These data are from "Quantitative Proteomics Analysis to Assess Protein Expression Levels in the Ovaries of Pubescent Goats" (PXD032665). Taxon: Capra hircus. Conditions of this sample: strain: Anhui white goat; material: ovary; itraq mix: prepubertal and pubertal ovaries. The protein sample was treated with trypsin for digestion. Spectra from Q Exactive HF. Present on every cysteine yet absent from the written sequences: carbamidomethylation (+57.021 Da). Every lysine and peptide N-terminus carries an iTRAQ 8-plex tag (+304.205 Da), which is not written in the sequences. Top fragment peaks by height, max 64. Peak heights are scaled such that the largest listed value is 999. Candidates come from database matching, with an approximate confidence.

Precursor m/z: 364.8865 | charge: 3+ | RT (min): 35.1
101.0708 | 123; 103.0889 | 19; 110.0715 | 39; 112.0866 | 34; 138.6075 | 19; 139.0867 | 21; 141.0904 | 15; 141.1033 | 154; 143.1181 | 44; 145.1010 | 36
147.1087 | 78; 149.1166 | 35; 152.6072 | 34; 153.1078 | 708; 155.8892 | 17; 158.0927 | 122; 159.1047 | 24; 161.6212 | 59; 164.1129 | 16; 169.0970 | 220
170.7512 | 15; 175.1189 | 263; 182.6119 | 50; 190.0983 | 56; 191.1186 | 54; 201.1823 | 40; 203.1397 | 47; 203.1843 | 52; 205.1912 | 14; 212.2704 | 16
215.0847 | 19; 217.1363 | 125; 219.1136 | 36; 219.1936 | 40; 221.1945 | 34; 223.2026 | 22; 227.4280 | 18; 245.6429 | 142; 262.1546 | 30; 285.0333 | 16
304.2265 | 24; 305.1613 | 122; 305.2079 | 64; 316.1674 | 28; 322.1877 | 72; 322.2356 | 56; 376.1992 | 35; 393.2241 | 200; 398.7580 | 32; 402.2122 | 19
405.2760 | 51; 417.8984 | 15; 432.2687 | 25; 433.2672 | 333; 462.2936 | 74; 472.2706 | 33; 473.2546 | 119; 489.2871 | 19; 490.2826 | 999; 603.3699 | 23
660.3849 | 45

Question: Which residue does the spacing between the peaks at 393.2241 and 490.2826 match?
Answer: Peak-to-peak difference 97.0585; matches proline (P), residue mass 97.0528.

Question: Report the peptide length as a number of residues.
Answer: Residues: 7.

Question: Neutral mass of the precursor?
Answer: From (m/z − 1.00728) × 3 we get 1091.638 Da.

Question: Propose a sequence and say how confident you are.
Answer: QGLPAFR
Certainty: 0.98
Lower-ranked matches: none

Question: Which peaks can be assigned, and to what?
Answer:
* 101.0708 = immonium Q
* 112.0866 = immonium R-NH3
* 141.1033 = internal PA-CO
* 158.0927 = y1-NH3
* 169.0970 = internal PA
* 175.1189 = y1
* 191.1186 = internal AF-CO
* 219.1136 = internal AF
* 245.6429 = y4^2+
* 305.1613 = y2-NH3
* 316.1674 = internal PAF
* 322.1877 = y2
* 376.1992 = y3-NH3
* 393.2241 = y3
* 405.2760 = a1
* 433.2672 = b1
* 462.2936 = a2
* 472.2706 = y4-H2O
* 473.2546 = y4-NH3
* 490.2826 = y4
* 603.3699 = b3
* 660.3849 = y6